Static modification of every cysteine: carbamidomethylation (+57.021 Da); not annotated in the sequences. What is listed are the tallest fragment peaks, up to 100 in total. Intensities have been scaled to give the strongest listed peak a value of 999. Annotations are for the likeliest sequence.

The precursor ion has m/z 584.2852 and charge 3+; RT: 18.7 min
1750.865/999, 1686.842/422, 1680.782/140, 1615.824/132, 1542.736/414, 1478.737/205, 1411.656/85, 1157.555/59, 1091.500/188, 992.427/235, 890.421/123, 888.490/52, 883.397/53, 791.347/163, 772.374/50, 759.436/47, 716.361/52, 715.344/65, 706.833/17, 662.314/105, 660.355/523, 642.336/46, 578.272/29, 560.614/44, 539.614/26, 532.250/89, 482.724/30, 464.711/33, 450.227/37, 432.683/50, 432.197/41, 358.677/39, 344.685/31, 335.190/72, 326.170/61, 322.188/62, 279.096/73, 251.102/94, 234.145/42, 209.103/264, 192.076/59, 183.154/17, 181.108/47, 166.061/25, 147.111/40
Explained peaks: 147.111 y1, 234.145 y2, 335.190 y3, 450.227 y4, 660.355 y6, 759.436 y7, 715.344 y12++, 1542.736 y13, 209.103 b2, 322.188 b3, 716.361 b6, 358.677 b6++, 432.197 b7++, 992.427 b8, 1091.500 b9, 642.336 y6-H2O, 1411.656 y12-H2O, 706.833 y12-NH3++, 181.108 a2, 578.272 parent-H2O+++, 326.170 Q[Deamidated]VP internal
Match: AHIQEHM[Oxidation]Q[Deamidated]VPIDTSK [0.98]
PTMs: oxidation on M7 and deamidation on Q8
Residues the ladder does not order: A1-H2, Q4-H6, P10-I11

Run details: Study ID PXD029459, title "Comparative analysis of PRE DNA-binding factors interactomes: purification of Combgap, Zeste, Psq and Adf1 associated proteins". The specimen is from Drosophila melanogaster. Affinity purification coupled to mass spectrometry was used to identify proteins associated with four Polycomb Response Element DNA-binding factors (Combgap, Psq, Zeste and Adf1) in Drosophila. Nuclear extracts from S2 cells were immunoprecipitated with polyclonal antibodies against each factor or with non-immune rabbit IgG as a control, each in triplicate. Recorded for this sample: strain: S2 cells; material: nuclear extract; extract: immunoprecipitation eluate. The proteins underwent trypsin digestion. Analysis was carried out on Orbitrap Fusion Lumos.